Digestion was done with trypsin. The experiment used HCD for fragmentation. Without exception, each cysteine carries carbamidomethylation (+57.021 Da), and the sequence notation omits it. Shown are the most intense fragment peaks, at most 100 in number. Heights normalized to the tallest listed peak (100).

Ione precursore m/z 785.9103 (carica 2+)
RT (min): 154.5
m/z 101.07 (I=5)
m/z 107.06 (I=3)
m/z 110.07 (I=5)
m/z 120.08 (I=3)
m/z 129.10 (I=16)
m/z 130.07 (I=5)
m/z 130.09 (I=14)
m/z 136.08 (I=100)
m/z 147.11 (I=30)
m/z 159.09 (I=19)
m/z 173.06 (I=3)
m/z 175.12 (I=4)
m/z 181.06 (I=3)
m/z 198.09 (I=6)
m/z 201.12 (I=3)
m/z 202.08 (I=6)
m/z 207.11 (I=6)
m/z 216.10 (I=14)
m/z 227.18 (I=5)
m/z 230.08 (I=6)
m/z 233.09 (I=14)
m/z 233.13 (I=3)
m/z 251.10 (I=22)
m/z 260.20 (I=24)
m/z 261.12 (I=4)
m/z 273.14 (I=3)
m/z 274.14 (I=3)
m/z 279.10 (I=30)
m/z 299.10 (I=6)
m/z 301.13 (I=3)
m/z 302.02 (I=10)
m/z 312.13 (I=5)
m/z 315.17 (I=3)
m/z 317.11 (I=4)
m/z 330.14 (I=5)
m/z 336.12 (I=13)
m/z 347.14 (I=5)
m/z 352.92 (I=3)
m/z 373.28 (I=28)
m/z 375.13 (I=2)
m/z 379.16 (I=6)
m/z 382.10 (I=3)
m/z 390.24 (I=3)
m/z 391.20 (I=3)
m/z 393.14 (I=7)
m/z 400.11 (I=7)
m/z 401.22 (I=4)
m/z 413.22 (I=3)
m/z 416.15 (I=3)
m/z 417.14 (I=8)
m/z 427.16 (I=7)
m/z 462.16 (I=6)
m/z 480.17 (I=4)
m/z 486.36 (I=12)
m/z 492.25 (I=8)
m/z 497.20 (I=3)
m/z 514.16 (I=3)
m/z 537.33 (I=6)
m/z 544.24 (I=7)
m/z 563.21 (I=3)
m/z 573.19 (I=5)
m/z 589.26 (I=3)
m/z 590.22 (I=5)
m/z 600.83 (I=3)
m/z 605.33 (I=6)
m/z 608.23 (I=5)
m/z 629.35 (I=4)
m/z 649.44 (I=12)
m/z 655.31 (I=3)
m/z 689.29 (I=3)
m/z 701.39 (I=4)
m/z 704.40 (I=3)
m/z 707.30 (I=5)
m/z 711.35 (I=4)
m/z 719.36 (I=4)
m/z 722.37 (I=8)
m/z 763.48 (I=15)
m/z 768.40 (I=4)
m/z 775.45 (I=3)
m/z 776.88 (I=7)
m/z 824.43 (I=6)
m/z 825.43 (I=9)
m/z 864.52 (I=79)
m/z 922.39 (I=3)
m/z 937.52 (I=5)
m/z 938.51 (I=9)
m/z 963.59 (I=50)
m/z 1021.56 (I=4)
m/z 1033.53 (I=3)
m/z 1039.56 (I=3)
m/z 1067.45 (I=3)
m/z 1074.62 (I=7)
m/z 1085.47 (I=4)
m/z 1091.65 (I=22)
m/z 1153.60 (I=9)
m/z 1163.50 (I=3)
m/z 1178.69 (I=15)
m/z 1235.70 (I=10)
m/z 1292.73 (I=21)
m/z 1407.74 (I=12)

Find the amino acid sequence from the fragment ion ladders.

For precursor m/z 785.9103 and charge 2+: neutral mass 1569.806 Da.

y series, reading in from the C-terminus, initial value water plus a proton (19.018):
y1 147.11: +128.09 = K
y2 260.20: +113.09 = L/I
y3 373.28: +113.08 = L/I
y4 486.36: +113.08 = L/I
y5 649.44: +163.08 = Y
y6 763.48: +114.04 = N
y7 864.52: +101.04 = T
y8 963.59: +99.07 = V
y9 1091.65: +128.06 = Q
y10 1178.69: +87.04 = S
y11 1235.70: +57.01 = G
y12 1292.73: +57.03 = G
y13 1407.74: +115.01 = D
From the final y ion to the whole peptide (MH+): 163.07 = Y

The b series goes from the N-terminus, and its starting value is a proton (1.007):
b2 279.10: +278.09 = possibly D + Y, or F + M, or M + M(+15.99)
b3 336.12: +57.02 = G
b4 393.14: +57.02 = G
b5 480.17: +87.03 = S
b6 608.23: +128.06 = Q
b7 707.30: +99.07 = V
b9 922.39: +215.09 = possibly N + T, or Q + S

matched_peptide = YDGGSQVTNYILLK; calculated_mass = 1569.804 Da. The ladders do not distinguish L from I.

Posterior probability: 99%
Peak identities: 101.07 [immonium Q]; 129.10 [y1-18]; 130.09 [y1-17]; 136.08 [immonium Y]; 147.11 [y1]; 173.06 [DG internal]; 198.09 [SQ-18 internal]; 201.12 [VT internal]; 202.08 [GGS internal]; 216.10 [SQ internal]; 227.18 [IL internal]; 230.08 [DGG internal]; 251.10 [a2]; 260.20 [y2]; 279.10 [b2]; 315.17 [SQV internal]; 317.11 [DGGS internal]; 330.14 [GGSQ internal]; 336.12 [b3]; 373.28 [y3]; 375.13 [b4-18]; 379.16 [TNY internal]; 390.24 [YIL internal]; 391.20 [NYI internal]; 393.14 [b4]; 462.16 [b5-18]; 480.17 [b5]; 486.36 [y4]; 492.25 [TNYI internal]; 537.33 [y9-18^2+]; 590.22 [b6-18]; 608.23 [b6]; 649.44 [y5]; 689.29 [b7-18]; 707.30 [b7]; 763.48 [y6]; 864.52 [y7]; 922.39 [b9]; 963.59 [y8]; 1067.45 [b10-18]; 1074.62 [y9-17]; 1091.65 [y9]; 1178.69 [y10]; 1235.70 [y11]; 1292.73 [y12]; 1407.74 [y13]